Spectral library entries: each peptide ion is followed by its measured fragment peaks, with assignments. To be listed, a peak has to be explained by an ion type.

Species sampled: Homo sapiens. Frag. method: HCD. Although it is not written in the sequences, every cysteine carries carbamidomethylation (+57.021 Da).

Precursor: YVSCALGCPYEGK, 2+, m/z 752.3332
129.102   7 y1-H2O
130.086   2 y1-NH3
133.043   4 imm. C(cam)
136.075   88 imm. Y
147.113   2 y1
186.124   4 y2-H2O
187.107   2 y2-NH3
204.134   18 y2
220.075   4 SC-CO internal
232.074   4 CA internal
233.127   6 PY-CO internal
235.144   100 a2
248.069   13 SC internal
261.124   5 PY internal
263.138   34 b2
301.094   2 SCA-H2O internal
315.166   10 y3-H2O
319.106   23 SCA internal
332.158   2 b3-H2O
333.176   14 y3
345.158   2 CAL internal
350.171   8 b3
390.165   11 PYE internal
432.189   5 SCAL internal
492.190   1 b4-H2O
496.241   5 y4
553.240   2 a5
575.282   5 y5-H2O
581.238   2 b5
593.292   62 y5
735.309   2 y6-H2O
736.300   2 y6-NH3
810.343   55 y7
923.427   41 y8
994.463   32 y9
1154.496   13 y10
1223.526   4 y11-H2O
1241.527   63 y11
Assignment confidence: near certain